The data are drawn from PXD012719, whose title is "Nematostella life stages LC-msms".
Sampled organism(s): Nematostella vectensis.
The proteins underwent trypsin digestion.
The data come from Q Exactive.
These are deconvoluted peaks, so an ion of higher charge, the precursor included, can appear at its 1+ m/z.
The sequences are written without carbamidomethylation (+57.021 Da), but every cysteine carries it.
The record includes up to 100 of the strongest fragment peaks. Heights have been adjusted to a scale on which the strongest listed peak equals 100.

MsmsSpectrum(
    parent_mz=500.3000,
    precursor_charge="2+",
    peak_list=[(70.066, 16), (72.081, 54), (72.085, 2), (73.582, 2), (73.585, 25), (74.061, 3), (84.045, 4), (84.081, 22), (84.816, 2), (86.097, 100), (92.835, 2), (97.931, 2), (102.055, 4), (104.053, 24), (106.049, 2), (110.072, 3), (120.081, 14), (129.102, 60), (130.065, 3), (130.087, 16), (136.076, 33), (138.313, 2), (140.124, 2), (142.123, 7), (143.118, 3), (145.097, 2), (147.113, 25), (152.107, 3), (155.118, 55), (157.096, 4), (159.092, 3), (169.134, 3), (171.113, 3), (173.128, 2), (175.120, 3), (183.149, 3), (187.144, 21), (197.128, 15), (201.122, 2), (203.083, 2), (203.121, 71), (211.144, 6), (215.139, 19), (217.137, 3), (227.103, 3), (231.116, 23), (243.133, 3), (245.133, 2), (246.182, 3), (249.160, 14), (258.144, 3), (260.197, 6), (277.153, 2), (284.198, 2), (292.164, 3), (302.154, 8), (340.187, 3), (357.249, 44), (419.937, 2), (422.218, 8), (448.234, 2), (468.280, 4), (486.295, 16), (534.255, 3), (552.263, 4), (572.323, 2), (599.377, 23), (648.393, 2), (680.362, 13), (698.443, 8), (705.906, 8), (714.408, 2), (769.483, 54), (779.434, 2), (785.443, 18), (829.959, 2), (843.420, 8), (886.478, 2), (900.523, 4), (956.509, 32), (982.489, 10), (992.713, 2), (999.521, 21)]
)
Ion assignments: 70.066 is imm(P); 72.081 is imm(V); 84.045 is imm(E-H2O); 84.081 is imm(K-NH3); 86.097 is imm(L/I); 102.055 is imm(E); 104.053 is imm(M); 129.102 is y1-H2O; 130.087 is y1-NH3; 143.118 is int. AV-CO; 147.113 is y1; 171.113 is int. AV; 183.149 is int. PL-CO; 203.083 is int. MA; 203.121 is a2; 211.144 is int. PL; 215.139 is int. LE-CO; 227.103 is int. EP; 231.116 is b2; 243.133 is int. LE; 260.197 is y2; 284.198 is int. AVL; 302.154 is b3; 340.187 is int. LEP; 357.249 is y3; 468.280 is y4-H2O; 486.295 is y4; 599.377 is y5; 698.443 is y6; 769.483 is y7; 900.523 is y8
Call: VMAVLEPLK
Probability correct: 99%
Mods: none
Formula: C46H82N10O12S
Theoretical neutral mass: 998.5834 Da
Mass error: +2.0 ppm
Share of listed intensity explained: 62%
Bond coverage: 8 of 8
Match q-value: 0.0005
Neutral mass: 998.585 Da